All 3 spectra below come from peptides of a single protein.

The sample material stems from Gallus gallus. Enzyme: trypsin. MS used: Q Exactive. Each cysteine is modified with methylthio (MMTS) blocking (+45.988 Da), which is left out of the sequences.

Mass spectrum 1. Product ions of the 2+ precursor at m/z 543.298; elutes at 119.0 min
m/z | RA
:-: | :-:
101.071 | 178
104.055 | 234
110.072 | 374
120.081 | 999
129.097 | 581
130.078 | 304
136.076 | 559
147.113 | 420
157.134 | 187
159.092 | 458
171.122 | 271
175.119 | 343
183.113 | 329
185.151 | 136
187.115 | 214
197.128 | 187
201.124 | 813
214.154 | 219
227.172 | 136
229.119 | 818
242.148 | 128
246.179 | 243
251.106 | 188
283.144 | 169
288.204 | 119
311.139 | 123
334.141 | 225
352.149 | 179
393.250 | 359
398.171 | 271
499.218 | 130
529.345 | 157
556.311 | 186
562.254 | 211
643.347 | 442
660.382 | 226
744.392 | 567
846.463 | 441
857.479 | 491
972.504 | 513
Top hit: IDLTSYFVK
Confidence: 99%
Could also be: none close
Peaks accounted for:
imm(F) 120.08
b2 229.12
a2 201.12
y6 744.39
imm(Y) 136.08
y8 972.50
y7 857.48
y5 643.35
y1 147.11
y3 393.25
SYF internal 398.17
y2 246.18
TSY-H2O internal 334.14
y4 556.31
TSY internal 352.15
YF-CO internal 283.14
TSYF internal 499.22
YF internal 311.14

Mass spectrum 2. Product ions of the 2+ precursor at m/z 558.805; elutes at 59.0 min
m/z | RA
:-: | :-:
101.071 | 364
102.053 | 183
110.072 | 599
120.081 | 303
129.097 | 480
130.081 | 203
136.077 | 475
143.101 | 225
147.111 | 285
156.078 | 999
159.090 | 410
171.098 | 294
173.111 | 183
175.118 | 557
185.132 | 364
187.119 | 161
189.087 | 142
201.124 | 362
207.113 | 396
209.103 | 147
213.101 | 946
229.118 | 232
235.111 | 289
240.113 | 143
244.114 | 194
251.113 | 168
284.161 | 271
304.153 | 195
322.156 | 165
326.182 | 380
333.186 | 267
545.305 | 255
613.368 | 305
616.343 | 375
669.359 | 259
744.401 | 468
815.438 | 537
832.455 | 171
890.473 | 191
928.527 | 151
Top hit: STLAQAIQER
Confidence: 99%
Could also be: none close
Peaks accounted for:
y1 175.12
y7 815.44
y6 744.40
y5 616.34
imm(Q) 101.07
b3-H2O 284.16
y4 545.31
y8 928.53
b2 189.09

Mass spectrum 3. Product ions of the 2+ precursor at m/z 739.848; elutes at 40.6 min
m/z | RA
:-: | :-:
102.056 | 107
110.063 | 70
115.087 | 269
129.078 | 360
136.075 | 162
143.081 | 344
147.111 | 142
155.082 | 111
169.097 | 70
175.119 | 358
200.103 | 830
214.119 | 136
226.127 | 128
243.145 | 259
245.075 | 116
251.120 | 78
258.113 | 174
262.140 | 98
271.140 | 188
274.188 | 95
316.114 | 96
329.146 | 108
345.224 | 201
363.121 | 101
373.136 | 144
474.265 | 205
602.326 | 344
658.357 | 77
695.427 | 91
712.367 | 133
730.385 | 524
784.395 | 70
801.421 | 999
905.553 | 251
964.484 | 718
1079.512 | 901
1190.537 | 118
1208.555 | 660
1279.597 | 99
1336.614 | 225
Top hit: AAGAEDYAQQEAVR
Confidence: 99%
Could also be: none close
Peaks accounted for:
y7 801.42
y9 1079.51
b3 200.10
y8 964.48
y10 1208.56
y6 730.39
y1 175.12
b2 143.08
y5 602.33
a2 115.09
a4 243.15
y12 1336.61
y4 474.27
y3 345.22
b4 271.14
imm(Y) 136.08
GAED internal 373.14
y6-H2O 712.37
y10-H2O 1190.54
ED internal 245.08
QEA internal 329.15
imm(E) 102.06
y11 1279.60
AED internal 316.11
y2 274.19
y7-NH3 784.40

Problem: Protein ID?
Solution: 2',3'-cyclic-nucleotide 3'-phosphodiesterase (CNP, A0A8V0ZSX0).

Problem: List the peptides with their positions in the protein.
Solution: STLAQAIQER (173-182), IDLTSYFVK (343-351), AAGAEDYAQQEAVR (369-382).

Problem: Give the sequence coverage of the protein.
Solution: Together they cover 33 out of 529 residues (6%).